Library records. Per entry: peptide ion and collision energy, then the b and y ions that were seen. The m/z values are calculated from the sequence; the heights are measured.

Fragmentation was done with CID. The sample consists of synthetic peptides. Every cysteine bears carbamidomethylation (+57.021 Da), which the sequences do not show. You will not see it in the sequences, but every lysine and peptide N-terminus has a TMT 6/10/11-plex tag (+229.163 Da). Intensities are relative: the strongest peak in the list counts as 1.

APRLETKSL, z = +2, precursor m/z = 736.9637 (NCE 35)
301.207 <0.216> = b(1)
538.337 <0.027> = y(7)^2
554.361 <0.135> = b(3)
576.392 <0.108> = y(3)
586.864 <0.459> = y(8)^2
627.900 <0.243> = b(7)^2
667.445 <0.081> = b(4)
671.416 <1.000> = b(8)^2
677.440 <0.648> = y(4)
796.488 <0.514> = b(5)
806.482 <0.081> = y(5)
897.536 <0.027> = b(6)
919.566 <0.270> = y(6)
1172.720 <0.243> = y(8)

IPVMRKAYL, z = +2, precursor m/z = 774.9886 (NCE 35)
343.254 <0.390> = b(1)
440.307 <0.050> = b(2)
539.375 <0.030> = b(3)
592.391 <0.070> = b(6)^2
603.865 <0.250> = y(8)^2
627.910 <0.120> = b(7)^2
670.416 <0.030> = b(4)
709.441 <0.480> = b(8)^2
723.460 <0.070> = y(4)
826.517 <0.030> = b(5)
879.561 <0.030> = y(5)
1010.602 <0.030> = y(6)
1109.670 <0.080> = y(7)
1206.723 <1.000> = y(8)

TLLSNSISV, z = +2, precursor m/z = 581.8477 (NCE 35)
205.118 <0.333> = y(2)
318.202 <0.030> = y(3)
405.234 <0.015> = y(4)
444.302 <0.015> = b(2)
519.277 <0.015> = y(5)
557.386 <0.076> = b(3)
606.309 <0.045> = y(6)
644.418 <0.076> = b(4)
758.461 <0.045> = b(5)
845.493 <0.136> = b(6)
958.577 <1.000> = b(7)

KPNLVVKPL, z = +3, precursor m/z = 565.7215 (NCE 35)
229.155 <0.147> = y(2)
294.218 <0.294> = b(1)^2
399.766 <0.412> = b(3)^2
456.308 <0.765> = b(4)^2
505.842 <1.000> = b(5)^2
506.342 <0.471> = y(7)^2
554.868 <0.471> = y(8)^2
586.413 <0.265> = y(3)
587.428 <0.471> = b(1)
685.481 <0.617> = y(4)
734.005 <0.676> = b(7)^2
784.549 <0.265> = y(5)
897.633 <0.059> = y(6)
1010.676 <0.059> = b(5)
1011.676 <0.059> = y(7)
1108.729 <0.235> = y(8)
1109.745 <0.176> = b(6)

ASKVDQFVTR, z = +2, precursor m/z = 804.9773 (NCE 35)
301.207 <0.020> = b(1)
375.235 <0.020> = y(3)
388.239 <0.010> = b(2)
432.732 <0.020> = y(7)^2
480.300 <0.120> = b(5)^2
522.303 <0.030> = y(4)
544.329 <0.020> = b(6)^2
611.361 <0.020> = y(8)^2
617.863 <0.080> = b(7)^2
650.362 <0.910> = y(5)
654.877 <0.080> = y(9)^2
667.398 <0.140> = b(8)^2
717.922 <0.060> = b(9)^2
745.497 <0.050> = b(3)
765.389 <0.130> = y(6)
844.566 <0.040> = b(4)
864.457 <0.040> = y(7)
959.593 <1.000> = b(5)
1087.651 <0.030> = b(6)
1221.715 <0.020> = y(8)
1234.720 <0.030> = b(7)
1308.747 <0.060> = y(9)
1333.788 <0.030> = b(8)
1434.836 <0.060> = b(9)